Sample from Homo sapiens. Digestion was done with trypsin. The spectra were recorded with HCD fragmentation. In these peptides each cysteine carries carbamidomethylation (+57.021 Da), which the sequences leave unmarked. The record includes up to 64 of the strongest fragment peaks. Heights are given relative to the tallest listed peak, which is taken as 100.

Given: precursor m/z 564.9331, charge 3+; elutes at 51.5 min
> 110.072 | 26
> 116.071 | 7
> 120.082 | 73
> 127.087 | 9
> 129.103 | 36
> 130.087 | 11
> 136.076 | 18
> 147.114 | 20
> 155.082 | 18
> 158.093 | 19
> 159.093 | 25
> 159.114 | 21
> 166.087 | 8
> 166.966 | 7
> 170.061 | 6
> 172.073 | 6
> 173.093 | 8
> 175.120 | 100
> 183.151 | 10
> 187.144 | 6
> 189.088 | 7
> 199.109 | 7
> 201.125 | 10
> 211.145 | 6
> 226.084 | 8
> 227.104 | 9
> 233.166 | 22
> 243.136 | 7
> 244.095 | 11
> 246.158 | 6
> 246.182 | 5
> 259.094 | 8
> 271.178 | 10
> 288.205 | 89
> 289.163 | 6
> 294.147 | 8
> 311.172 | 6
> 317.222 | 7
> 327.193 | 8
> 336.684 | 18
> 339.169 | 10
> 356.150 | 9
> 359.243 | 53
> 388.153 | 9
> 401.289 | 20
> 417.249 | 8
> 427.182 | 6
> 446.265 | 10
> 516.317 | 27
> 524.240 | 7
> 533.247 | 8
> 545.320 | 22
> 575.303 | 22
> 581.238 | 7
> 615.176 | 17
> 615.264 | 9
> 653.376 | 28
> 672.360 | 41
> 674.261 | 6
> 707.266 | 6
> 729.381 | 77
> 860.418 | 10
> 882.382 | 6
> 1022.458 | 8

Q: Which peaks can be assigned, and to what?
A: 120.082 -> F immonium, 129.103 -> y1-H2O, 130.087 -> y1-NH3, 147.114 -> y1, 159.114 -> y3^2+, 226.084 -> b2-H2O, 244.095 -> b2, 246.182 -> y2, 317.222 -> y3, 336.684 -> y6^2+, 339.169 -> b3-H2O, 427.182 -> int(PEEA), 446.265 -> y4, 575.303 -> y5, 615.264 -> b5, 672.360 -> y6, 729.381 -> y7, 860.418 -> y8

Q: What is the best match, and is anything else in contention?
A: ENIEEFAMGPEEAVK (secure)

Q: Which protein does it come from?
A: Armadillo repeat-containing protein 6 (ARMC6, Q6NXE6), residues 42 to 56.

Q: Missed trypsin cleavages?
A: None.

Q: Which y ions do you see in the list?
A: y1, y2, y3, y4, y5, y6, y7 and y8.